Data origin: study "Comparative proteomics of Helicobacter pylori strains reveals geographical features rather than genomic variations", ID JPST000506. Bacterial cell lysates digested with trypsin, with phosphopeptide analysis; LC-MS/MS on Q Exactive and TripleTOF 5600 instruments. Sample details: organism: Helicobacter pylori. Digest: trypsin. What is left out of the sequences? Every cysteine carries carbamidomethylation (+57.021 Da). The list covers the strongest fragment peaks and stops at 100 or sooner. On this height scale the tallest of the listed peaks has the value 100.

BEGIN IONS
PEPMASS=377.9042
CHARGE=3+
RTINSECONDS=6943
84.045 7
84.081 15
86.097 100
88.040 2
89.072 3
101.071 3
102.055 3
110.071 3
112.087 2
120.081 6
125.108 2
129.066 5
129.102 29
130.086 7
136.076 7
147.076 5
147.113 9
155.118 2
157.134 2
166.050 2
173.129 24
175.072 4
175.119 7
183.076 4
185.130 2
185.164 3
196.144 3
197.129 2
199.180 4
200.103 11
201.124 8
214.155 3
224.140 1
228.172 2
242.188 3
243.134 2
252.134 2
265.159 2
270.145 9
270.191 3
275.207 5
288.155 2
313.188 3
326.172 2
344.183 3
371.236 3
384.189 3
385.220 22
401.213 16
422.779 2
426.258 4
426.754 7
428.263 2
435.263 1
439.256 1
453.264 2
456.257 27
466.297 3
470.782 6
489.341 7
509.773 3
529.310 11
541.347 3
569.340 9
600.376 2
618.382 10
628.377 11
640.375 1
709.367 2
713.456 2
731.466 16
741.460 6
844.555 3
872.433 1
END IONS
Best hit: LSSLLETLKK, probability 99%
Modified residues: none | Theoretical neutral mass: 1130.6911 Da | Intensity explained: 55% | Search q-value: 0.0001
Peak assignments:
147.11 → y1
275.21 → y2
489.34 → y4
618.38 → y5
731.47 → y6
844.56 → y7
422.78 → y7^2
466.30 → y8^2
201.12 → b2
288.16 → b3
129.10 → y1-H2O
130.09 → y1-NH3
600.38 → y5-H2O
713.46 → y6-H2O
270.15 → b3-H2O
173.13 → a2
147.08 → internal SS-CO
175.07 → internal SS
242.19 → internal LK
243.13 → internal LE
326.17 → internal LET-H2O
344.18 → internal LET
84.05 → immonium E-H2O
84.08 → immonium K-NH3
86.10 → immonium L/I
102.06 → immonium E
Another precursor seems to contribute: RLDALAQIVKPER [z=4] - y1 175.12, b2 270.19, b3 385.22, y3 401.21, b4 456.26, y4 529.31, b5 569.34, y5 628.38, b6 640.38, y6 741.46